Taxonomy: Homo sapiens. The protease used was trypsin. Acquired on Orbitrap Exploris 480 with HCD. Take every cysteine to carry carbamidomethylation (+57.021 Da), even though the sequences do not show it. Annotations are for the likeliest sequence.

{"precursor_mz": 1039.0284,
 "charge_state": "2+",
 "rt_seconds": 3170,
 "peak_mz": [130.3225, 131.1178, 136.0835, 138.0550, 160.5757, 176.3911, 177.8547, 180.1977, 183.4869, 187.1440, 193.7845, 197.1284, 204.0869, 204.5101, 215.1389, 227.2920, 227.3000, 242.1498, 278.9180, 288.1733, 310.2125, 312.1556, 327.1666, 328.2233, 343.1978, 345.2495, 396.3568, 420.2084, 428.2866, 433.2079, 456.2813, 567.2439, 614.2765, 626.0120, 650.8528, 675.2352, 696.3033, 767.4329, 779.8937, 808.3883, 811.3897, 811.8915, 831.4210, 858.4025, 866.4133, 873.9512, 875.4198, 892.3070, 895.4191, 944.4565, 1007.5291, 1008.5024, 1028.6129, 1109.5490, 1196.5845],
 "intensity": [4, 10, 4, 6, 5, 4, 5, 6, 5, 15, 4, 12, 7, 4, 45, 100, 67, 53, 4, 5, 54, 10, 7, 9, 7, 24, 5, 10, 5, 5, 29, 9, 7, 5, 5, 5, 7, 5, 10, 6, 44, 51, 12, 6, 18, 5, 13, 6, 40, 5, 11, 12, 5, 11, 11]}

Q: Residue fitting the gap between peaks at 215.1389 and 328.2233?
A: Peak-to-peak difference 113.0844; matches leucine or isoleucine (L/I), residue mass 113.0841.

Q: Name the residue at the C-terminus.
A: Lysine, K.

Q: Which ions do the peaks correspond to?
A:
187.1440 a2
197.1284 b2-H2O
215.1389 b2
242.1498 internal LQ
310.2125 b3-H2O
312.1556 internal PVD
328.2233 b3
343.1978 internal TLQ
420.2084 y4
428.2866 a4
456.2813 b4
567.2439 y5
614.2765 internal PVDNST
767.4329 b7
808.3883 y7
811.3897 y15++
811.8915 y15++ isotope
831.4210 y8-CH4SO
866.4133 y16-H2O++
875.4198 y16++
895.4191 y8
1008.5024 y9
1109.5490 y10
1196.5845 y11

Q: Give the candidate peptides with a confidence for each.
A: LTLQPVDNSTISLQM[Oxidation]GTN[Deamidated]K
Confidence: strong, 95%

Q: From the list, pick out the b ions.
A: b2, b3, b4 and b7.

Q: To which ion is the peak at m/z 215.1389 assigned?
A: m/z 215.1389 is identified as b2, representing the first 2 residues (LT), charge 1+.

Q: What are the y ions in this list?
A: y4, y5, y7, y8, y9, y10, y11, y15 and y16.

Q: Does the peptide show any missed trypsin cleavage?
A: Zero missed sites.